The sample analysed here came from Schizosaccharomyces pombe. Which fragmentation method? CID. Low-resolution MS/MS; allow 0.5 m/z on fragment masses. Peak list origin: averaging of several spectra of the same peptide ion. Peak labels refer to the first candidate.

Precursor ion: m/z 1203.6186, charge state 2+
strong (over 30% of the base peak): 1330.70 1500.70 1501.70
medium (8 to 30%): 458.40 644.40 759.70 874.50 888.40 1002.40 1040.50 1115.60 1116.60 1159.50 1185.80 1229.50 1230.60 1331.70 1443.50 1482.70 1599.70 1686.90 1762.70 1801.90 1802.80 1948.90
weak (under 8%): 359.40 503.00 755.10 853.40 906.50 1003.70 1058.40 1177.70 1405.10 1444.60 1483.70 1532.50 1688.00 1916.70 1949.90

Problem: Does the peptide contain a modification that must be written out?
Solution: No, nothing to report.

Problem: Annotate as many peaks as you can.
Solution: 359.40 is y3 +AIR, 458.40 is y4 +V, 644.40 is y5 +W, 759.70 is y6 +D, 874.50 is y7 +D, 1002.40 is y8 +Q, 1115.60 is y9 +L, 1229.50 is y10 +N, 1330.70 is y11 +T, 1443.50 is y12 +L, 1500.70 is y13 +G, 1599.70 is y14 +V, 1686.90 is y15 +S, 1801.90 is y16 +D, 906.50 is b9, 1177.70 is b12 +GLT, 1762.70 is b17, 1948.90 is b18 +W, 1482.70 is y13-18, 888.40 is b9-18, 1058.40 is b11-18, 1159.50 is b12-18, 1116.60 is y9 isotope, 1230.60 is y10 isotope, 1331.70 is y11 isotope, 1444.60 is y12 isotope, 1501.70 is y13 isotope, 1688.00 is y15 isotope, 1802.80 is y16 isotope, 1949.90 is b18 isotope

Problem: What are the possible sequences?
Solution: {"FAVSSIDSVGLTNLQDDWVAIR": "very strong, 99%"}

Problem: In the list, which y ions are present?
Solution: y3, y4, y5, y6, y7, y8, y9, y10, y11, y12, y13, y14, y15 and y16.

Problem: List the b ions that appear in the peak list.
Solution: b9, b12, b17 and b18.